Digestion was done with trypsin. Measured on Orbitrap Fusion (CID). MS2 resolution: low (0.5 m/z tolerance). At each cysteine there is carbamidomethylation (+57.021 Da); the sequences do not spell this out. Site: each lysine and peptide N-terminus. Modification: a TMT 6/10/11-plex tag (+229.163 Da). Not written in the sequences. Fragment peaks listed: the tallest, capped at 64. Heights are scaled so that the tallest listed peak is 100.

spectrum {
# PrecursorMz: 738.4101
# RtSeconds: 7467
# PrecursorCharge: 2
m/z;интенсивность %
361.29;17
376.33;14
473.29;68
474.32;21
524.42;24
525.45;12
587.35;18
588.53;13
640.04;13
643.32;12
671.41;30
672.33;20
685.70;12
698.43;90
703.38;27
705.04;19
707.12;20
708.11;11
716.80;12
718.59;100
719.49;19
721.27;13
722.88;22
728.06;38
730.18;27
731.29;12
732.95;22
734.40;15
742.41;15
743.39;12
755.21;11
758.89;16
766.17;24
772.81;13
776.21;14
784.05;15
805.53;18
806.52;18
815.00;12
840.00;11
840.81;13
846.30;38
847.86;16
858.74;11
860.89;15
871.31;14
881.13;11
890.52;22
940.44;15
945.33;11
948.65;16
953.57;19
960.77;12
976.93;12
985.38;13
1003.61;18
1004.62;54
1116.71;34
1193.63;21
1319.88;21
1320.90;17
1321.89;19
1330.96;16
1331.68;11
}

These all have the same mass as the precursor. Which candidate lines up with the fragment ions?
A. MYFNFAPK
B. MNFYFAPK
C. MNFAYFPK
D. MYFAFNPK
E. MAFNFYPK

D, namely MYFAFNPK. Tally of matched b and y ions: 7 for A, 4 for B, 4 for C, 10 for D and 5 for E.

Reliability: almost certain, 99%
Fragment assignments:
b1: 361.29
y1: 376.33
y2: 473.29
y2 13C: 474.32
b2: 524.42
y3: 587.35
a3: 643.32
b3: 671.41
y4: 734.40
b4: 742.41
y5: 805.53
b6: 1003.61